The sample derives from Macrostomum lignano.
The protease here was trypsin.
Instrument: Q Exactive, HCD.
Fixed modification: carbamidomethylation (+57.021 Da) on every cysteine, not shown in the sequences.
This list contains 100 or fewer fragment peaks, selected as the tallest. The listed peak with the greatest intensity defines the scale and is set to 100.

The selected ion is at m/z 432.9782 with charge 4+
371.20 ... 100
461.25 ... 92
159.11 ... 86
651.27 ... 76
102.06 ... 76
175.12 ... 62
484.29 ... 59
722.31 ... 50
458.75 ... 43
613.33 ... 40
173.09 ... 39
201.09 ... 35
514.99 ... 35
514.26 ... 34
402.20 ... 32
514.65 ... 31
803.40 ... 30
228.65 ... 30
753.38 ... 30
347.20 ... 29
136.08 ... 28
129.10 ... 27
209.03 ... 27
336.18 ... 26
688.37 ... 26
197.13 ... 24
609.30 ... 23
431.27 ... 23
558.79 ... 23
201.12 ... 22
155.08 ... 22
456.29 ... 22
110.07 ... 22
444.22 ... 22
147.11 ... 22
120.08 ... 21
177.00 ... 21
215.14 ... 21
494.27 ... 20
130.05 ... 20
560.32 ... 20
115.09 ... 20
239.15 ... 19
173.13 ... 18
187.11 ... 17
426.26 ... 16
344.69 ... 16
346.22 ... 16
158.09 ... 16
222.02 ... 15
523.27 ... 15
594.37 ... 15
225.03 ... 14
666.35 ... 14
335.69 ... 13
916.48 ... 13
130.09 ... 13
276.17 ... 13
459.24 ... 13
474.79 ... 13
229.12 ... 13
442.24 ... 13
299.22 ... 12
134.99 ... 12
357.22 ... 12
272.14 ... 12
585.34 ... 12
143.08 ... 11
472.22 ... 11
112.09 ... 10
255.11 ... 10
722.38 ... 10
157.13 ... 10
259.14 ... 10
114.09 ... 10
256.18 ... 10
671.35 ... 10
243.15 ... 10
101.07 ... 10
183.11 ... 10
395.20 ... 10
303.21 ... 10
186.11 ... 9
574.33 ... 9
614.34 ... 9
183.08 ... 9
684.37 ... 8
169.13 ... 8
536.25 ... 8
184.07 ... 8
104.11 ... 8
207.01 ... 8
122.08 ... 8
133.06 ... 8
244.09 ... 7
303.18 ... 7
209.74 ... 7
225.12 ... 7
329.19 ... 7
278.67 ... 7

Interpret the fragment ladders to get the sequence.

Taking the precursor at m/z 432.9782 with its charge of 4+, we get a neutral mass of 1727.884 Da.

The y-ion series, read from the C-terminus, with a start of 19.018 (water plus a proton):
y1 147.11: +128.09 = K
y2 303.21: +156.10 = R
y3 431.27: +128.06 = Q
y4 560.32: +129.05 = E
y5 688.37: +128.05 = Q
y6 803.40: +115.03 = D
y7 916.48: +113.08 = L/I
Step from the final y ion to the whole peptide (MH+): 812.41 = a gap, not read here

Beginning at a proton (1.007), read the b ions from the N-terminus:
b2 256.18: +255.17 = a mass that would fit R + V
b3 371.20: +115.02 = D
b4 484.29: +113.09 = L/I
b5 613.33: +129.04 = E
b6 684.37: +71.04 = A

Between the cleavages of b 684.37 and y 916.48, by the precursor mass: 129.05 = E

These singly charged ions give only part of the sequence: [255.17 Da]DLEAELDQEQRK. Read L as L or I.

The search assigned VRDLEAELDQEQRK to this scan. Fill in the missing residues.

255.17 Da is VR, whose residues add up to 255.170.
Total: 1727.880 Da calculated, 1727.884 Da from the precursor.

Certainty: near certain, 99%
Interpreted peaks: imm. Q (101.07); imm. E (102.06); imm. R-17 (112.09); b2-17^2 (120.08); y1-18 (129.10); y1-17 (130.09); y1 (147.11); b3^2 (186.11); b2-17 (239.15); b2 (256.18); y2 (303.21); y5-18^2 (335.69); y5-17^2 (336.18); y5^2 (344.69); b3 (371.20); y6^2 (402.20); y3 (431.27); a4 (456.29); y7^2 (458.75); b4 (484.29); y8-18^2 (514.26); y8^2 (523.27); y9^2 (558.79); y4 (560.32); a5 (585.34); b5 (613.33); y5-17 (671.35); b6 (684.37); y5 (688.37); y6 (803.40); y7 (916.48)